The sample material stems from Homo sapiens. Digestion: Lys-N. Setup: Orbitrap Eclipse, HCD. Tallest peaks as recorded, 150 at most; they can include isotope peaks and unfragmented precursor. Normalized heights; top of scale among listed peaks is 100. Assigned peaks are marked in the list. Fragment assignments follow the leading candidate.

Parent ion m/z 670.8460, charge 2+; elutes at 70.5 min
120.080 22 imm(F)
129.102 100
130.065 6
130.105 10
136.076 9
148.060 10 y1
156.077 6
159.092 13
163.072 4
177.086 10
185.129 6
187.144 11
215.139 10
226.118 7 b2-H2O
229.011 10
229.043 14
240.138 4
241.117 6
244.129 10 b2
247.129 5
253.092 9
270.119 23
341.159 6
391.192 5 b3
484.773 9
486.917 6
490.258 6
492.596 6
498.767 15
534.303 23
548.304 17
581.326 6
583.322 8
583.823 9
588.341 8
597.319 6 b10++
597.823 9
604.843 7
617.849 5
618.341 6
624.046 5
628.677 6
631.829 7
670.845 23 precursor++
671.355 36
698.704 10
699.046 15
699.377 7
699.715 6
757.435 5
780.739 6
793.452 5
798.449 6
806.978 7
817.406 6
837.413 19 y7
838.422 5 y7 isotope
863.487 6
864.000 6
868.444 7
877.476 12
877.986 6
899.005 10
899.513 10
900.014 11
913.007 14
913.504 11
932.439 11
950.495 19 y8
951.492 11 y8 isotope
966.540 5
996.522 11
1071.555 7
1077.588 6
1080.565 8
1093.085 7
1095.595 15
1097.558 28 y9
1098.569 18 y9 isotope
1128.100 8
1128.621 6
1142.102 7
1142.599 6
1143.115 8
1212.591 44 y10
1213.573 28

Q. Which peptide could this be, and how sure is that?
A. KDFISRFEGLE
Assignment confidence: 0.99
Next best: -

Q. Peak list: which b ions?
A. b2, b3 and b10.

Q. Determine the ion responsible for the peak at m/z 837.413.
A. m/z 837.413 is y7: the last 7 residues (SRFEGLE), charge 1+.